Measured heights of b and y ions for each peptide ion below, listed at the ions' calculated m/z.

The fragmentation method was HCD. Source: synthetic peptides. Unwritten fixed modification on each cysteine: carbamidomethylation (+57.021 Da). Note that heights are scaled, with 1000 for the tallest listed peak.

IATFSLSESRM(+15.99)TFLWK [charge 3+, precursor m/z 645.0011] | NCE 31
185.1284 ... 1000 = b2;
333.1921 ... 840 = y2;
874.9374 ... 840 = y14^2+;
750.8794 ... 780 = y12^2+;
147.1128 ... 560 = y1;
910.4560 ... 460 = y15^2+;
824.4136 ... 390 = y13^2+;
650.8214 ... 260 = y10^2+;
707.3634 ... 260 = y11^2+;
446.2762 ... 200 = y3;
286.1761 ... 190 = b3;
542.7841 ... 90 = y8^2+;
593.3446 ... 80 = y4;
607.3054 ... 70 = y9^2+;
1487.7198 ... 70 = b13;
1300.6354 ... 50 = y10;
1084.5608 ... 40 = y8;
694.3923 ... 30 = y5;
1239.6038 ... 30 = b11;
1500.7516 ... 30 = y12;
520.2766 ... 20 = b5;
841.4277 ... 20 = y6;
1413.7195 ... 20 = y11

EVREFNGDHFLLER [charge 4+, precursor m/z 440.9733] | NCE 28
493.7563 ... 1000 = y8^2+;
550.7778 ... 646 = y9^2+;
530.3297 ... 506 = y4;
677.3981 ... 494 = y5;
417.2456 ... 481 = y3;
407.7321 ... 418 = y6^2+;
304.1616 ... 354 = y2;
511.5917 ... 253 = y12^3+;
175.1190 ... 203 = y1;
465.2456 ... 114 = y7^2+;
544.6145 ... 101 = y13^3+;
514.2620 ... 51 = b4;
661.3304 ... 51 = b5;
814.4570 ... 51 = y6;
624.3120 ... 38 = y10^2+;
209.1264 ... 25 = y3^2+;
385.2194 ... 25 = b3;
947.4218 ... 25 = b8

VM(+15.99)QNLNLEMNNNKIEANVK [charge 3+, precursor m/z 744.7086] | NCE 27
993.5073 ... 1000 = y17^2+;
247.1111 ... 530 = b2;
815.9145 ... 530 = y14^2+;
929.4780 ... 490 = y16^2+;
872.4565 ... 270 = y15^2+;
702.3510 ... 220 = y12^2+;
758.8931 ... 200 = y13^2+;
637.8297 ... 150 = y11^2+;
560.3038 ... 130 = y5;
375.1697 ... 110 = b3;
673.3879 ... 110 = y6;
431.2613 ... 100 = y4;
147.1128 ... 90 = y1;
489.2126 ... 90 = b4;
602.2966 ... 90 = b5;
1274.6521 ... 70 = y11;
246.1812 ... 60 = y2;
572.3094 ... 60 = y10^2+;
716.3396 ... 60 = b6;
360.2242 ... 50 = y3;
1067.0250 ... 50 = y18^2+;
1143.6117 ... 50 = y10;
1403.6947 ... 50 = y12;
801.4828 ... 40 = y7;
515.2880 ... 30 = y9^2+;
829.4236 ... 30 = b7;
915.5258 ... 30 = y8;
1029.5687 ... 30 = y9;
458.2665 ... 20 = y8^2+;
901.4322 ... 20 = b15^2+;
958.4662 ... 20 = b8;
1516.7788 ... 20 = y13;
1630.8218 ... 20 = y14;
401.2451 ... 10 = y7^2+

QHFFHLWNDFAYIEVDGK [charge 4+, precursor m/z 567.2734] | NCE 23
722.3333 ... 1000 = b11^2+;
547.2722 ... 750 = y5;
660.3563 ... 540 = y6;
613.2805 ... 440 = b9^2+;
803.8649 ... 390 = b12^2+;
686.8147 ... 370 = b10^2+;
823.4196 ... 340 = y7;
418.2296 ... 200 = y4;
330.6818 ... 180 = y6^2+;
412.2134 ... 170 = y7^2+;
204.1343 ... 100 = y2;
894.4567 ... 90 = y8;
319.1612 ... 80 = y3;
409.1894 ... 30 = b9^3+;
481.8913 ... 20 = b11^3+;
555.7670 ... 20 = b8^2+;
688.3197 ... 20 = b16^3+;
860.4070 ... 20 = b13^2+;
266.1248 ... 10 = b2;
447.7320 ... 10 = y8^2+

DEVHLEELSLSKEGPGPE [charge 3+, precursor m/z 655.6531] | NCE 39
245.1132 ... 1000 = y2;
481.2041 ... 690 = b4;
800.3785 ... 570 = y8;
399.1874 ... 520 = y4;
852.3734 ... 520 = b7;
723.3308 ... 450 = b6;
148.0604 ... 430 = y1;
594.2882 ... 340 = b5;
456.2089 ... 320 = y5;
713.3464 ... 240 = y7;
245.0768 ... 190 = b2;
302.1347 ... 170 = y3;
913.4625 ... 150 = y9;
965.4575 ... 110 = b8;
1000.4946 ... 80 = y10;
1052.4895 ... 70 = b9;
585.2515 ... 50 = y6;
357.1768 ... 40 = y7^2+

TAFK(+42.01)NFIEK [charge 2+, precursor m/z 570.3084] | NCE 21
484.2660 ... 1000 = y7^2+;
967.5247 ... 620 = y7;
173.0921 ... 300 = b2;
650.3508 ... 280 = y5;
820.4564 ... 230 = y6;
519.7845 ... 150 = y8^2+;
276.1554 ... 140 = y2;
147.1128 ... 130 = y1;
490.2660 ... 110 = b4;
536.3079 ... 90 = y4;
993.5040 ... 70 = b8;
320.1605 ... 60 = b3;
389.2395 ... 60 = y3;
751.3774 ... 40 = b6;
864.4614 ... 40 = b7;
604.3090 ... 20 = b5;
1038.5619 ... 20 = y8